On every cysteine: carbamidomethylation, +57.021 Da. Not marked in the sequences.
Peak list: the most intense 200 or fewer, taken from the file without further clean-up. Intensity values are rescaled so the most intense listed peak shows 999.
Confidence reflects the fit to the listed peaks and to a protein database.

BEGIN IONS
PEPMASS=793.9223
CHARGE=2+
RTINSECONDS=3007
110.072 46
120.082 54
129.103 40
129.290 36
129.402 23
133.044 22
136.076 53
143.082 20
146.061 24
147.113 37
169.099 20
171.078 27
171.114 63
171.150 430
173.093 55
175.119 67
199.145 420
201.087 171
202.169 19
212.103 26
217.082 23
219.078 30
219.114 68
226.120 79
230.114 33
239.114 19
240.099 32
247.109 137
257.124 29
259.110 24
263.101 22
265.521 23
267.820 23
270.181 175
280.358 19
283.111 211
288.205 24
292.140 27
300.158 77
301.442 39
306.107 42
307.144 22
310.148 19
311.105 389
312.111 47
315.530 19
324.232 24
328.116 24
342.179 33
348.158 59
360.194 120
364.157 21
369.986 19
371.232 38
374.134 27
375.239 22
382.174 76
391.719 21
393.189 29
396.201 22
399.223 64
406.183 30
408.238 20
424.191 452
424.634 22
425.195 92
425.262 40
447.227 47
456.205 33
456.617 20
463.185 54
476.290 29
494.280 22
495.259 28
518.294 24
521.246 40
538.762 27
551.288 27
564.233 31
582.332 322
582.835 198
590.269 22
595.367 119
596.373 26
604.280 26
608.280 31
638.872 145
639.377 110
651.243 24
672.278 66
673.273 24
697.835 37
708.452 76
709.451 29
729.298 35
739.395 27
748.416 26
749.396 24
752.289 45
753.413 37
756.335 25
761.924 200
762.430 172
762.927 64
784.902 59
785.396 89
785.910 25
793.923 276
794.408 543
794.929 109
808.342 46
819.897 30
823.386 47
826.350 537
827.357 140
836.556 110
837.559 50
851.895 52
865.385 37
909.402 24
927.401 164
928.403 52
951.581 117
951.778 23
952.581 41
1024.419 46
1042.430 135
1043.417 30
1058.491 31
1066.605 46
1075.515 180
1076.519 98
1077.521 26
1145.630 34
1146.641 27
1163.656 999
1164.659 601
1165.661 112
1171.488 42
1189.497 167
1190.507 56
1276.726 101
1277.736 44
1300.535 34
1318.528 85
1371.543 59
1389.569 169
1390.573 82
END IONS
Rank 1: M(ox)YLPDDKLGLHLR
How sure: 99%
Competing matches: none
Mods: oxidation on M1
Chemical formula: C71H115N19O20S
Precursor mass error: +0.9 ppm
Backbone bonds with an ion: 10 of 12
Protein's organism: Danio rerio
Neutral mass: 1585.830 Da
Order not shown by the fragments: M1-Y2, G9-L10
Peak assignments: 175.12 [y1] | 288.21 [y2] | 425.26 [y3] | 595.37 [y5] | 708.45 [y6] | 836.56 [y7] | 951.58 [y8] | 476.29 [y8 2+] | 1066.61 [y9] | 1163.66 [y10] | 582.33 [y10 2+] | 1276.73 [y11] | 638.87 [y11 2+] | 311.11 [b2] | 424.19 [b3] | 521.25 [b4] | 408.24 [y3-NH3] | 1145.63 [y10-H2O] | 247.11 [b2-CH4SO] | 360.19 [b3-CH4SO] | 406.18 [b3-H2O] | 283.11 [a2] | 396.20 [a3] | 761.92 [parent-CH4SO 2+] | 785.40 [parent-NH3 2+] | 793.92 [parent 2+] | 328.12 [int. PDD] | 110.07 [imm. H] | 136.08 [imm. Y] | 312.11 [b2 iso1] | 425.20 [b3 iso1] | 582.84 [y10 2+ iso1] | 596.37 [y5 iso1] | 639.38 [y11 2+ iso1] | 709.45 [y6 iso1] | 762.43 [parent-CH4SO 2+ iso1] | 762.93 [parent-CH4SO 2+ iso2] | 837.56 [y7 iso1] | 952.58 [y8 iso1] | 1146.64 [y10-H2O iso1] | 1164.66 [y10 iso1] | 1165.66 [y10 iso2] | 1277.74 [y11 iso1]

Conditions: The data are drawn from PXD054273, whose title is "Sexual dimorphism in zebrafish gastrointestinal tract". Derived from Danio rerio. The peptides result from digestion with trypsin. Fragmentation by HCD; spectra measured on Q Exactive HF.